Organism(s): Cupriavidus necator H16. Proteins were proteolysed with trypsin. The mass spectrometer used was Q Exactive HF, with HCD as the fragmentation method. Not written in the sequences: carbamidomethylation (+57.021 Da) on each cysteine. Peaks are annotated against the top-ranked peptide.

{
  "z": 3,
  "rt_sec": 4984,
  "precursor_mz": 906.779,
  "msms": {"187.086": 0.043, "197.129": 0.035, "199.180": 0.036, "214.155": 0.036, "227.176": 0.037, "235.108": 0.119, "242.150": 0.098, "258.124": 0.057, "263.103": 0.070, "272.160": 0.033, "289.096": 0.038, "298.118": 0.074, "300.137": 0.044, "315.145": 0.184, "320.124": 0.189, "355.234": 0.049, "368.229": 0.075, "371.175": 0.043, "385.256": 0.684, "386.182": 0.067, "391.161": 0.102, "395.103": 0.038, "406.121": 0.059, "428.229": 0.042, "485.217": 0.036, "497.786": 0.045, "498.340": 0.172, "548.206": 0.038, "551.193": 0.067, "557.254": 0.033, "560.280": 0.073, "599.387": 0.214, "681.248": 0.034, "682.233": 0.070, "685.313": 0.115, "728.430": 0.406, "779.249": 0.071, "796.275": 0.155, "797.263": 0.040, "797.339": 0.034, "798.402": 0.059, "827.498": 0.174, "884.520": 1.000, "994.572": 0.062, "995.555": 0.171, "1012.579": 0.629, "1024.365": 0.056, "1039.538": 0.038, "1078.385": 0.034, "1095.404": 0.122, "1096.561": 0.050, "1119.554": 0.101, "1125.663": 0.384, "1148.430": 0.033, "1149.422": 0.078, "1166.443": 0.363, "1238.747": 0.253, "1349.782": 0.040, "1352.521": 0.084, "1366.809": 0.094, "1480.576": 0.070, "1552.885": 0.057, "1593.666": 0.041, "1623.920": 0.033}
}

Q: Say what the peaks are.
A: 884.520: y8; 385.256: y3; 1012.579: y9; 728.430: y6; 1125.663: y10; 1166.443: b11; 1238.747: y11; 599.387: y5; 320.124: b3; 315.145: int. WQ; 827.498: y7; 498.340: y4; 995.555: y9-NH3; 796.275: b7; 1095.404: b10; 235.108: a2; 685.313: int. PMAAWQ; 391.161: b4; 242.150: int. QL; 1366.809: y12; 1352.521: b12; 1149.422: b11-NH3; 368.229: y3-NH3; 779.249: b7-NH3; 1480.576: b13; 263.103: b2; 682.233: b6; 386.182: int. AWQ; 551.193: b5; 994.572: y9-H2O; 406.121: int. CMN; 1552.885: y13; 258.124: int. AW; 1024.365: b9; 355.234: int. QLL; 497.786: y9-H2O++; 300.137: int. PMA; 371.175: int. PMAA; 428.229: int. WQL; 1593.666: b14; 1349.782: y12-NH3; 289.096: int. GAC; 227.176: int. LL; 199.180: int. LL-CO; 214.155: int. QL-CO; 1078.385: b10-NH3; 1148.430: b11-H2O; 1623.920: y14; 557.254: int. PMAAW

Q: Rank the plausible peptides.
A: DFGACMNPMAAWQLLQGVETLPLR 99%

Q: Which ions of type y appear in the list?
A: y3, y4, y5, y6, y7, y8, y9, y10, y11, y12, y13 and y14.